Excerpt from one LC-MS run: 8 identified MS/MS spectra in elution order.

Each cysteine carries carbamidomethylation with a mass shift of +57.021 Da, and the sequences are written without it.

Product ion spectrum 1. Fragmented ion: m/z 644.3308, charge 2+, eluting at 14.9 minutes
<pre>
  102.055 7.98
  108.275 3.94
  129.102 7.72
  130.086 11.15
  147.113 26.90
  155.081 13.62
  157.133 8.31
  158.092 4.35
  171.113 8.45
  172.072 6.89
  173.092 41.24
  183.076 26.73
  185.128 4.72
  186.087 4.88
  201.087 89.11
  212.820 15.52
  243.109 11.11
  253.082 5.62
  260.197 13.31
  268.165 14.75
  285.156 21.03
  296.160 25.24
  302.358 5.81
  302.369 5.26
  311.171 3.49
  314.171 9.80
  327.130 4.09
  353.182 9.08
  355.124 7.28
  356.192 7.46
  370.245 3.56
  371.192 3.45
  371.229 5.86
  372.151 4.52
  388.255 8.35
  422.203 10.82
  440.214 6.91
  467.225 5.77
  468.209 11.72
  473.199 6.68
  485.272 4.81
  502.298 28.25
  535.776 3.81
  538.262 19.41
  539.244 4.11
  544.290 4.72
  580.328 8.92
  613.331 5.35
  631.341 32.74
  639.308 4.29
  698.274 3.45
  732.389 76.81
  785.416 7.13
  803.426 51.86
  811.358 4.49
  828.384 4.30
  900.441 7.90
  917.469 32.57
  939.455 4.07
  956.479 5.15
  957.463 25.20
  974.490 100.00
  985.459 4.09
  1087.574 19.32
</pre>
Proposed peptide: EALGNATENQIK (confidence 99%)
Cleavages seen: 10 of 11 | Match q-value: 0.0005
Identified fragments: a1 (102.055) | y1-H2O (129.102) | y1-NH3 (130.086) | y1 (147.113) | internal AL-CO (157.133) | internal NA-CO (158.092) | internal LG (171.113) | internal GN (172.072) | a2 (173.092) | b2-H2O (183.076) | internal AL (185.128) | internal NA (186.087) | b2 (201.087) | internal NQ (243.109) | y2 (260.197) | internal LGN (285.156) | b3-H2O (296.160) | b3 (314.171) | b4-H2O (353.182) | internal NQI (356.192) | y3-H2O (370.245) | b4 (371.192) | y3-NH3 (371.229) | internal ENQ (372.151) | y3 (388.255) | b5-H2O (467.225) | b5-NH3 (468.209) | internal TENQ (473.199) | y4-NH3 (485.272) | y4 (502.298) | y10-NH3(2+) (535.776) | b6-H2O (538.262) | b6-NH3 (539.244) | y10(2+) (544.290) | y5-H2O (613.331) | y5 (631.341) | b7-H2O (639.308) | y6 (732.389) | y7-H2O (785.416) | y7 (803.426) | y8-NH3 (900.441) | y8 (917.469) | y9-H2O (956.479) | y9-NH3 (957.463) | y9 (974.490) | y10 (1087.574)

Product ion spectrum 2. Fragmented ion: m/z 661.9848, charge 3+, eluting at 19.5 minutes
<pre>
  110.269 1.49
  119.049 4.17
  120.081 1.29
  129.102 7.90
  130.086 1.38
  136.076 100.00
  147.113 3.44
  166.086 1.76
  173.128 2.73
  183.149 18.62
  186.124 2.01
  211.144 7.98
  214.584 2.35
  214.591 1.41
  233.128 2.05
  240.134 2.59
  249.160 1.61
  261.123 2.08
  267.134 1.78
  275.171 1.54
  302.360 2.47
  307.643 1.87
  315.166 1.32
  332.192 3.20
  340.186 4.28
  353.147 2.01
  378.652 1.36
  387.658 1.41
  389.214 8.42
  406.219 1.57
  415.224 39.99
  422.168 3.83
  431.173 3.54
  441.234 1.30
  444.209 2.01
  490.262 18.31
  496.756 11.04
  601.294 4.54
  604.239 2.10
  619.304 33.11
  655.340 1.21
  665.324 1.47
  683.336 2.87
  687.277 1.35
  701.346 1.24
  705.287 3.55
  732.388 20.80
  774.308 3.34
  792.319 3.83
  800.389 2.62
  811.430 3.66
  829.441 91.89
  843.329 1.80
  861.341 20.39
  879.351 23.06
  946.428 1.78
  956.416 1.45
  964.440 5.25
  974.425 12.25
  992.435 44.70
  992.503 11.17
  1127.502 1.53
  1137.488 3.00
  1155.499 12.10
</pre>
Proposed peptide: KGEECTSSIYPIETGGGAK (confidence 99%)
Cleavages seen: 16 of 18 | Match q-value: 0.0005
Identified fragments: y1-H2O (129.102) | y1-NH3 (130.086) | Imm-Y (136.076) | y1 (147.113) | internal PI-CO (183.149) | b2 (186.124) | internal PI (211.144) | internal YP-CO (233.128) | internal YP (261.123) | y3 (275.171) | b3 (315.166) | y4 (332.192) | internal PIE (340.186) | b6(2+) (353.147) | b7-H2O(2+) (387.658) | y5 (389.214) | y9-H2O(2+) (406.219) | y9(2+) (415.224) | b8-H2O(2+) (431.173) | internal PIET (441.234) | b4 (444.209) | y6 (490.262) | y10(2+) (496.756) | y7-H2O (601.294) | b5 (604.239) | y7 (619.304) | b6-H2O (687.277) | b6 (705.287) | y8 (732.388) | b7-H2O (774.308) | b7 (792.319) | y9-H2O (811.430) | y9 (829.441) | b8-H2O (861.341) | b8 (879.351) | a9 (964.440) | b9-H2O (974.425) | b9 (992.435) | y10 (992.503) | a10 (1127.502) | b10-H2O (1137.488) | b10 (1155.499)

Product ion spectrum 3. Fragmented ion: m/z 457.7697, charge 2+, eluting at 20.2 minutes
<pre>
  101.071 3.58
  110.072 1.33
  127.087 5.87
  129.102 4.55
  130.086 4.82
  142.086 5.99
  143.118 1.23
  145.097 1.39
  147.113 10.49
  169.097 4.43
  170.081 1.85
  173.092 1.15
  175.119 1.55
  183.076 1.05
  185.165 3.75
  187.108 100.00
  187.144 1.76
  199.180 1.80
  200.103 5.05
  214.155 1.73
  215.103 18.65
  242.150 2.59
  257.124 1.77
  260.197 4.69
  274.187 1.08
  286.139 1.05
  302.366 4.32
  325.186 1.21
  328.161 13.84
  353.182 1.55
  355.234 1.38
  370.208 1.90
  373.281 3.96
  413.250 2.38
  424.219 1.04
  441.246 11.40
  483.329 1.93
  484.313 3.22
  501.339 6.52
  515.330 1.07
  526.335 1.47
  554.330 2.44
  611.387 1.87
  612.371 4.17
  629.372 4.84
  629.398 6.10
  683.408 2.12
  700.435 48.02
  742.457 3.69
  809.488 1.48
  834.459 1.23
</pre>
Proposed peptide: DVAQQIIK (confidence 99%)
Cleavages seen: 6 of 7 | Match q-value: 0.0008
Identified fragments: Imm-Q (101.071) | y1-H2O (129.102) | y1-NH3 (130.086) | y1 (147.113) | a2 (187.108) | internal AQ (200.103) | internal QI-CO (214.155) | b2 (215.103) | internal QI (242.150) | internal QQ (257.124) | y2 (260.197) | b3 (286.139) | internal AQQ (328.161) | internal QII (355.234) | internal QQI (370.208) | y3 (373.281) | internal AQQI (441.246) | y4-H2O (483.329) | y4-NH3 (484.313) | y4 (501.339) | y5-NH3 (612.371) | y5 (629.398) | y6-NH3 (683.408) | y6 (700.435)

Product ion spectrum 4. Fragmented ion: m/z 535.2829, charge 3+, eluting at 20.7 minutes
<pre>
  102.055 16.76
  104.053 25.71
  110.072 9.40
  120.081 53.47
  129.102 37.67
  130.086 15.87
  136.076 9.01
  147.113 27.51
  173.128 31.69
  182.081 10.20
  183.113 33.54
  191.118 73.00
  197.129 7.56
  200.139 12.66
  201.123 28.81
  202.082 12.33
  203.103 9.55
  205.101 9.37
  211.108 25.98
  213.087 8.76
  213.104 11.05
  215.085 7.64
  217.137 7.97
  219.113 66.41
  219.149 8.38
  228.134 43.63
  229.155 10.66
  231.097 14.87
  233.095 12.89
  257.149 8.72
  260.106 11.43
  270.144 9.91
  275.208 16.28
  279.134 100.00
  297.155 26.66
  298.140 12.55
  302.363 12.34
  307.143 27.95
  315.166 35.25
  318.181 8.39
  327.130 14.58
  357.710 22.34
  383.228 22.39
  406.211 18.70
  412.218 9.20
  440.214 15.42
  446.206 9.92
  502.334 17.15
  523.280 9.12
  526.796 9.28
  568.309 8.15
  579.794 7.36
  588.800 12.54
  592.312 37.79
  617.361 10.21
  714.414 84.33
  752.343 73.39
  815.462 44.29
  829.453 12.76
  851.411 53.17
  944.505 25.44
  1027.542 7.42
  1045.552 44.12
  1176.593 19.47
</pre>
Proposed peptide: LNSLMTETPDNIKK (confidence 99%)
Cleavages seen: 11 of 13 | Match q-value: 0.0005
Identified fragments: Imm-E (102.055) | Imm-M (104.053) | y1-H2O (129.102) | y1-NH3 (130.086) | y1 (147.113) | a2 (200.139) | b2-NH3 (211.108) | b2 (228.134) | y2 (275.208) | b3-H2O (297.155) | b3-NH3 (298.140) | b3 (315.166) | internal PDN (327.130) | y6(2+) (357.710) | internal PDNI (440.214) | internal NSLM (446.206) | y4 (502.334) | y9(2+) (523.280) | internal PDNIK (568.309) | y10-H2O(2+) (579.794) | y10(2+) (588.800) | y5 (617.361) | y6 (714.414) | y7 (815.462) | y8 (944.505) | y9-H2O (1027.542) | y9 (1045.552) | y10 (1176.593)

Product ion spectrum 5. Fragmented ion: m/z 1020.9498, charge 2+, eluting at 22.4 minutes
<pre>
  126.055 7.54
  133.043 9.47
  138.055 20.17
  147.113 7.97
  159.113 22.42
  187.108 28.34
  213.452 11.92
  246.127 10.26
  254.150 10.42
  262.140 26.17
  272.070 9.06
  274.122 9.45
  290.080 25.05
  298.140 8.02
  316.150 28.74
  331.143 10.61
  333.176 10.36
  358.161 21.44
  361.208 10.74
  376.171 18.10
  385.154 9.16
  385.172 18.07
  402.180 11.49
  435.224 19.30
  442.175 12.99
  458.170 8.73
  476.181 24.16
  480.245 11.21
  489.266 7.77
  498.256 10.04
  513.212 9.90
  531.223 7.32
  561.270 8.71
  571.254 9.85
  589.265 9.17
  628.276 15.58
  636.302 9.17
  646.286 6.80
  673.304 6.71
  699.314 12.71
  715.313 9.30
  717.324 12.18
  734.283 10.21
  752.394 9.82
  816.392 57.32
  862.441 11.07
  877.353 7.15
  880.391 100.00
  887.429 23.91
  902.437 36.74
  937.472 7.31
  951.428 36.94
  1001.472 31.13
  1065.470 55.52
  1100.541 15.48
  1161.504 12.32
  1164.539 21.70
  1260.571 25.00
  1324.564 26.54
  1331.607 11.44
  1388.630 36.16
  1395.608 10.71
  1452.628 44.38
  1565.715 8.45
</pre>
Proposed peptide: SVECLGACVNAPM[Oxidation]M[Oxidation]QVDK (confidence 99%)
Cleavages seen: 15 of 17 | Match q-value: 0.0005
Identified fragments: Imm-C(cam) (133.043) | y1 (147.113) | a2 (159.113) | b2 (187.108) | internal CL-CO (246.127) | y2 (262.140) | internal EC-H2O (272.070) | internal CL (274.122) | internal EC (290.080) | b3-H2O (298.140) | b3 (316.150) | internal CLG (331.143) | y3 (361.208) | internal CLGA (402.180) | b4-H2O (458.170) | b4 (476.181) | y4 (489.266) | a5 (561.270) | b5-H2O (571.254) | b5 (589.265) | b6-H2O (628.276) | y5 (636.302) | b6 (646.286) | b7-H2O (699.314) | b7 (717.324) | internal PM[Oxidation]M[Oxidation]QVD (734.283) | y7-CH4SO (816.392) | b8 (877.353) | y7 (880.391) | y8-CH4SO (887.429) | y8 (951.428) | y9-CH4SO (1001.472) | y9 (1065.470) | y10-CH4SO (1100.541) | b11 (1161.504) | y10 (1164.539) | y11-CH4SO (1260.571) | y11 (1324.564) | y12-CH4SO (1331.607) | y13-CH4SO (1388.630) | y12 (1395.608) | y13 (1452.628) | y14 (1565.715)

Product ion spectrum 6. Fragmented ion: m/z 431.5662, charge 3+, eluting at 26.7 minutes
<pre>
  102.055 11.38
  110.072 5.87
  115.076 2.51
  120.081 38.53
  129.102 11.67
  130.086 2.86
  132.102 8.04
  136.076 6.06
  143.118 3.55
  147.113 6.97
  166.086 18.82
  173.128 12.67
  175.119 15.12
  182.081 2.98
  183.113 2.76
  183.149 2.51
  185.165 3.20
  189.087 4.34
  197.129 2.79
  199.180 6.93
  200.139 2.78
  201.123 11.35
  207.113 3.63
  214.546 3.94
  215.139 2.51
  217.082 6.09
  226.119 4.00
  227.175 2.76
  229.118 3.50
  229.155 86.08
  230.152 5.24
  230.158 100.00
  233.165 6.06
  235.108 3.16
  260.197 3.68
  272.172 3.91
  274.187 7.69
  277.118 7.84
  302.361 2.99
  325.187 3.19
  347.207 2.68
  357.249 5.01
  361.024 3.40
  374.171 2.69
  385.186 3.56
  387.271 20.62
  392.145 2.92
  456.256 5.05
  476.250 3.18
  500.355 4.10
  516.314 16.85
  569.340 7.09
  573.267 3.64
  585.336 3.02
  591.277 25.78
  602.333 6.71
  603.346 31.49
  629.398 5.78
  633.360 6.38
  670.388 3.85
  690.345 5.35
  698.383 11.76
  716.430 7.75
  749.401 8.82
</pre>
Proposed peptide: KAFEDVSELVR (confidence 99%)
Cleavages seen: 9 of 10 | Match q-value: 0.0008
Identified fragments: Imm-E (102.055) | Imm-F (120.081) | y1 (175.119) | b2-NH3 (183.113) | b2 (200.139) | y2 (274.187) | b3 (347.207) | y3 (387.271) | internal FED (392.145) | b4 (476.250) | y4 (516.314) | b5-H2O (573.267) | y5-H2O (585.336) | b5 (591.277) | y5 (603.346) | b6 (690.345)

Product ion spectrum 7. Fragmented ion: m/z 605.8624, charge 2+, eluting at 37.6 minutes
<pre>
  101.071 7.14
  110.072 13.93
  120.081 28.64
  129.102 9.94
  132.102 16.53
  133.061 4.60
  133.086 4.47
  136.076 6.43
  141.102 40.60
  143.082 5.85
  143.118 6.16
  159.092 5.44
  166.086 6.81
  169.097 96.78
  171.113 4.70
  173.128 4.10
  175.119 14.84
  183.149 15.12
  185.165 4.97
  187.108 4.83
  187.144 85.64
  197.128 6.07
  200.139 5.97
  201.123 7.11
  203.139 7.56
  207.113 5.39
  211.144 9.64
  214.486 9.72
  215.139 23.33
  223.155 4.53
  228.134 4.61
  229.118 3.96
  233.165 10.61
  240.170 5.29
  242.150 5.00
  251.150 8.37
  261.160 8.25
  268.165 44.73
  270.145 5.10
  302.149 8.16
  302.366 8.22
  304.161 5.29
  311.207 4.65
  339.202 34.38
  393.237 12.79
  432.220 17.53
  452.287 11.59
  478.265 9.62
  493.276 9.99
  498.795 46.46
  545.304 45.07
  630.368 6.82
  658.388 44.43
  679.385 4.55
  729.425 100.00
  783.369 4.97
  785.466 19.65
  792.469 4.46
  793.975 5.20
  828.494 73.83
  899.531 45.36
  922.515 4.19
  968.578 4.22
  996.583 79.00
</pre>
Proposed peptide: TLPAVAILQER (confidence 99%)
Cleavages seen: 9 of 10 | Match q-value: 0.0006
Identified fragments: Imm-Q (101.071) | internal PA-CO (141.102) | internal AV-CO (143.118) | internal PA (169.097) | internal AV (171.113) | y1 (175.119) | internal LP-CO (183.149) | a2 (187.144) | b2-H2O (197.128) | internal LP (211.144) | b2 (215.139) | internal LQ (242.150) | internal PAV (268.165) | y2 (304.161) | internal PAVA (339.202) | y3 (432.220) | internal PAVAI (452.287) | y9(2+) (498.795) | y4 (545.304) | y5 (658.388) | y6 (729.425) | y7 (828.494) | y8 (899.531) | y9 (996.583)

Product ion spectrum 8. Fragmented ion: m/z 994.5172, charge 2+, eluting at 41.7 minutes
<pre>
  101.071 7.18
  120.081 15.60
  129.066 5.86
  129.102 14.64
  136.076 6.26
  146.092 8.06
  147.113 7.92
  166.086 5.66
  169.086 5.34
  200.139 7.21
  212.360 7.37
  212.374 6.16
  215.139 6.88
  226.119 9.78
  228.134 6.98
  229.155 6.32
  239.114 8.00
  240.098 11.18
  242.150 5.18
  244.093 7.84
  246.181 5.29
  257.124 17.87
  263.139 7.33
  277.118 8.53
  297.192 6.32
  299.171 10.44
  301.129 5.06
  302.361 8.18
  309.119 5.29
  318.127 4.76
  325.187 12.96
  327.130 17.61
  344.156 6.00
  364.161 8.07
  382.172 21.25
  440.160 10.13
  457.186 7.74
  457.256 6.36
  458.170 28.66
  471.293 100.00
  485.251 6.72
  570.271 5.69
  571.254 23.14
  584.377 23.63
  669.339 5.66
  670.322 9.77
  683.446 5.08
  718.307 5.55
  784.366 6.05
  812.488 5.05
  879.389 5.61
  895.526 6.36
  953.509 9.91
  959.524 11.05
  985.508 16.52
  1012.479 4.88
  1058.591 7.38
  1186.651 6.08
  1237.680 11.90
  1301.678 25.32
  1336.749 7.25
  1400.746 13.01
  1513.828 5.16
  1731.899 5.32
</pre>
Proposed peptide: QQSMLVDQVM[Oxidation]EVLPGAVK (confidence 99%)
Cleavages seen: 14 of 17 | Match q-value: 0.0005
Identified fragments: a1 (101.071) | internal GA (129.066) | y1-H2O (129.102) | y1 (147.113) | internal QV-CO (200.139) | internal PGA (226.119) | internal QV (228.134) | y2-NH3 (229.155) | b2-H2O (239.114) | b2-NH3 (240.098) | internal DQ (244.093) | y2 (246.181) | b2 (257.124) | internal PGAV (325.187) | b3-NH3 (327.130) | b3 (344.156) | b4-H2O (457.186) | b4-NH3 (458.170) | y5 (471.293) | b5-H2O (570.271) | b5-NH3 (571.254) | y6 (584.377) | b6-H2O (669.339) | b6-NH3 (670.322) | y7 (683.446) | b7-H2O (784.366) | y8 (812.488) | y9-CH4SO (895.526) | y9 (959.524) | prec-H2O(2+) (985.508) | b9-NH3 (1012.479) | y10 (1058.591) | y11 (1186.651) | y12-CH4SO (1237.680) | y12 (1301.678) | y13-CH4SO (1336.749) | y13 (1400.746) | y14 (1513.828) | y16 (1731.899)

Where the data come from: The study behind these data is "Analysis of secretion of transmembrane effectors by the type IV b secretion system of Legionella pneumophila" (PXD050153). The sample originates from Legionella pneumophila. For digestion, trypsin was used. Peptides were fragmented with HCD and the spectra were recorded on Q Exactive.